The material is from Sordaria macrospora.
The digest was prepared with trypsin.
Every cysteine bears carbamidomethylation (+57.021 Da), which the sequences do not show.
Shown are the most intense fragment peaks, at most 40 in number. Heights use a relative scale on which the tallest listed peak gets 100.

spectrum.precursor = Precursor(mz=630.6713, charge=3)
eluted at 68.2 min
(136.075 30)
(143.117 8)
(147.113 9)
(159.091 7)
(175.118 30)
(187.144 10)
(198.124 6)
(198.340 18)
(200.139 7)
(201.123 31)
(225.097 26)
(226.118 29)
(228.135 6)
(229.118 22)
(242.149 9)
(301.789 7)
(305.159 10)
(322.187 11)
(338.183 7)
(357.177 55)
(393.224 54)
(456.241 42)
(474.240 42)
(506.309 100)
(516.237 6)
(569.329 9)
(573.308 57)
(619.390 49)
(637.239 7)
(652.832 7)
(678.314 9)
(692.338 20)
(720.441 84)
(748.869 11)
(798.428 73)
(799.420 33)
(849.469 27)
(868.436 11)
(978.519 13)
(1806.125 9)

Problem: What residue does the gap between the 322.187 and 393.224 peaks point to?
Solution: Between the peaks lies a gap of 71.037, matching alanine (A), for which the residue mass is 71.037.

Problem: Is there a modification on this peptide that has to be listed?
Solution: No, none to report.

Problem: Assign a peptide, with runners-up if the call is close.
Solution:
1. VEQVIQTNEETILAFR (prob. 99%)

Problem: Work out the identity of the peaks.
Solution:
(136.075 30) unknown
(143.117 8) unknown
(147.113 9) unknown
(159.091 7) unknown
(175.118 30) y1
(187.144 10) unknown
(198.124 6) unknown
(198.340 18) unknown
(200.139 7) internal QV-CO
(201.123 31) a2
(225.097 26) unknown
(226.118 29) unknown
(228.135 6) internal QV
(229.118 22) b2
(242.149 9) internal IQ
(301.789 7) unknown
(305.159 10) y2-NH3
(322.187 11) y2
(338.183 7) unknown
(357.177 55) b3
(393.224 54) y3
(456.241 42) b4
(474.240 42) unknown
(506.309 100) y4
(516.237 6) unknown
(569.329 9) b5
(573.308 57) unknown
(619.390 49) y5
(637.239 7) unknown
(652.832 7) y11-NH3^2
(678.314 9) unknown
(692.338 20) unknown
(720.441 84) y6
(748.869 11) unknown
(798.428 73) b7
(799.420 33) unknown
(849.469 27) y7
(868.436 11) unknown
(978.519 13) y8
(1806.125 9) unknown

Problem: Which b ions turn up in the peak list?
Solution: b2, b3, b4, b5 and b7.

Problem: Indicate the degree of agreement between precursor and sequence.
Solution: The calculated m/z equals 630.6704; accordingly, the error equals +1.4 ppm.

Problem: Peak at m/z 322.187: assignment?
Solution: m/z 322.187 is labelled y2, which refers to the last 2 residues (FR), charge 1+.

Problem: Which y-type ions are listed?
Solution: y1, y2, y3, y4, y5, y6, y7 and y8.